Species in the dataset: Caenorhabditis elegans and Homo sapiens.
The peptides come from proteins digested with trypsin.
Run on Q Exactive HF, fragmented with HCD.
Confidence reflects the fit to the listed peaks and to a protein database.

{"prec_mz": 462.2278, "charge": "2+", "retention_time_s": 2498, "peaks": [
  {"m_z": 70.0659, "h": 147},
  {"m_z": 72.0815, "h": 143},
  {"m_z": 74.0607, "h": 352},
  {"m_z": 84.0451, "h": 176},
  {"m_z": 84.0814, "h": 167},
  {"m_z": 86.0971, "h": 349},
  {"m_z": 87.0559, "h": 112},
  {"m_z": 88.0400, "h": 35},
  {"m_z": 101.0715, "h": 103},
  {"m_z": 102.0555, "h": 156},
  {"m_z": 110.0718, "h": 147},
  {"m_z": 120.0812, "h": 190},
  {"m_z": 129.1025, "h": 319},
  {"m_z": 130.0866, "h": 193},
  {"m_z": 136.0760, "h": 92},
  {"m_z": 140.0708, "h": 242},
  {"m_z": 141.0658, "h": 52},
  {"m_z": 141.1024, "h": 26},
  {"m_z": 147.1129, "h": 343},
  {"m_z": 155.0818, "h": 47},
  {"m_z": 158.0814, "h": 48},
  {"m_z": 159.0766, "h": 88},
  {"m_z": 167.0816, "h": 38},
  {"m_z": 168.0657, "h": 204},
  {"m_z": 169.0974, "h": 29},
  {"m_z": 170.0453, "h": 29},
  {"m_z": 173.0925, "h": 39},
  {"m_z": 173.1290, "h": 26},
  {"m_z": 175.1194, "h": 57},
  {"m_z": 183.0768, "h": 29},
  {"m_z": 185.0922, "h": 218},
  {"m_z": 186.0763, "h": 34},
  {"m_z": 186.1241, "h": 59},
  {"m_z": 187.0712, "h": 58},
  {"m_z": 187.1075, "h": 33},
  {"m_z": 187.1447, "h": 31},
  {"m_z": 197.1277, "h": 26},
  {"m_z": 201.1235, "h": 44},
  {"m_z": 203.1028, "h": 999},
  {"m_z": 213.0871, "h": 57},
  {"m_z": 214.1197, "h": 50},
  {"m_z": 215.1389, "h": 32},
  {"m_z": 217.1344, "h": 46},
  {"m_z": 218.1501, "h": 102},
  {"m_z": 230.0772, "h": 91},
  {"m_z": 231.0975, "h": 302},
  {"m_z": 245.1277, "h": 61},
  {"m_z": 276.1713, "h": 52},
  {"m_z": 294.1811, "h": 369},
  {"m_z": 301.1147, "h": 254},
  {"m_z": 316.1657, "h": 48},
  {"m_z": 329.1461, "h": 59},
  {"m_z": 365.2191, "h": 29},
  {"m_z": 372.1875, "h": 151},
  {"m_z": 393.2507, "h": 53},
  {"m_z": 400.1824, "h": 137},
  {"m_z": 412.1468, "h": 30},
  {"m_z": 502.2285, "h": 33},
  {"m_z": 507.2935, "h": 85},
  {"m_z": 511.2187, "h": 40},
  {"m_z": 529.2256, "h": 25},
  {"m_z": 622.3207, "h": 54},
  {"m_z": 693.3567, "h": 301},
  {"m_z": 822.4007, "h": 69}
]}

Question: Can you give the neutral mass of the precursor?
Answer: 922.441 Da, where the mass equals 2 times (m/z − 1.00728).

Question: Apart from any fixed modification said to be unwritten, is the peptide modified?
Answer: The answer is no.

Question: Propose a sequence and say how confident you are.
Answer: TEADNVFK 0.99

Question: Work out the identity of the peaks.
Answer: 203.1028 = a2, 294.1811 = y2, 74.0607 = a1, 147.1129 = y1, 129.1025 = y1-H2O, 231.0975 = b2, 693.3567 = y6, 301.1147 = internal ADN, 130.0866 = y1-NH3, 120.0812 = immonium F, 84.0451 = immonium E-H2O, 84.0814 = immonium K-NH3, 102.0555 = immonium E, 72.0815 = immonium V, 400.1824 = internal ADNV, 87.0559 = immonium N, 230.0772 = internal DN, 159.0766 = internal AD-CO, 507.2935 = y4, 822.4007 = y7, 186.1241 = internal NV-CO, 329.1461 = internal DNV, 187.0712 = internal AD, 213.0871 = b2-H2O, 622.3207 = y5, 393.2507 = y3, 276.1713 = y2-H2O, 214.1197 = internal NV, 88.0400 = immonium D

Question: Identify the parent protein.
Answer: Profilin-1 (pfn-1, Q9XW16, Caenorhabditis elegans), residues 35 to 42.

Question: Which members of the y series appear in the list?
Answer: y1, y2, y3, y4, y5, y6 and y7.

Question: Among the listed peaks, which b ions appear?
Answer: b2.

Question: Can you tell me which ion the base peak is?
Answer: m/z 203.1028 = a2; the first 2 residues (TE), charge 1+, minus CO.